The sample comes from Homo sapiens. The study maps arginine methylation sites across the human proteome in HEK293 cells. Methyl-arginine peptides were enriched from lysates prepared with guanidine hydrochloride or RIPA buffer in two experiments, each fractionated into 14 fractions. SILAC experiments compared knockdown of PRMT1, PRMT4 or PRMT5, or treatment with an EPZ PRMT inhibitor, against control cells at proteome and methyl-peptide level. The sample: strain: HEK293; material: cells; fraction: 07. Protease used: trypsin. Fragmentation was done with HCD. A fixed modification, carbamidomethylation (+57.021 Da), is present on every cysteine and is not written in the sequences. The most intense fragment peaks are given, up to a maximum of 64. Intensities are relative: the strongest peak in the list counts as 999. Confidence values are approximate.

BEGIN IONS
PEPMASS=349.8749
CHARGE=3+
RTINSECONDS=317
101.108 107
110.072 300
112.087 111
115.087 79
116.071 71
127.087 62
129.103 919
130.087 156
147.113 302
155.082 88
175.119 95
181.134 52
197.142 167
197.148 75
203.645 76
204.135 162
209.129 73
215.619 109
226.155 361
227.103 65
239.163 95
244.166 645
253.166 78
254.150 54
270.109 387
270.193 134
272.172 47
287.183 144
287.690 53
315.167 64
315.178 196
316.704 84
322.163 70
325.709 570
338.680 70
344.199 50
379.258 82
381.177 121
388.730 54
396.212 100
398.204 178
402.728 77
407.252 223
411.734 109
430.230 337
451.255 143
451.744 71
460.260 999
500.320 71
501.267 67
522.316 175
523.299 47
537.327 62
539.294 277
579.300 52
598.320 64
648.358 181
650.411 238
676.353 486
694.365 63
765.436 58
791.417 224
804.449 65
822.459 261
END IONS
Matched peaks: y1 +K = 147.113, y2 +P = 244.166, y4 +RH = 537.327, y5 +I = 650.411, y5 2+ = 325.709, y6 +D = 765.436, y7 +G = 822.459, y7 2+ = 411.734, y8 2+ +P = 460.260, b2 +KP = 226.155, b4 +GD = 398.204, b7 +IRH = 804.449, b7 2+ = 402.728, b8 2+ +P = 451.255, y1-H2O = 129.103, y1-NH3 = 130.087, y8-NH3 2+ = 451.744, b2-NH3 = 209.129, b4-NH3 = 381.177, a1 = 101.108, parent-NH3 3+ = 344.199, PG-CO internal = 127.087, PG internal = 155.082, PGD internal = 270.109, IR internal = 270.193, IRH internal = 407.252, PGDIR internal = 539.294, PGDIRH internal = 676.353, immonium H = 110.072, immonium R-NH3 = 112.087
Sequence: KPGDIRHPK (prob. 99%)
Formula: C46H78N16O12 | Calculated mass: 1046.5985 Da | Precursor error: +4.2 ppm | Intensity explained: 69% | Bonds covered: 7 of 8 | Organism: Homo sapiens | Precursor neutral mass: 1046.603 Da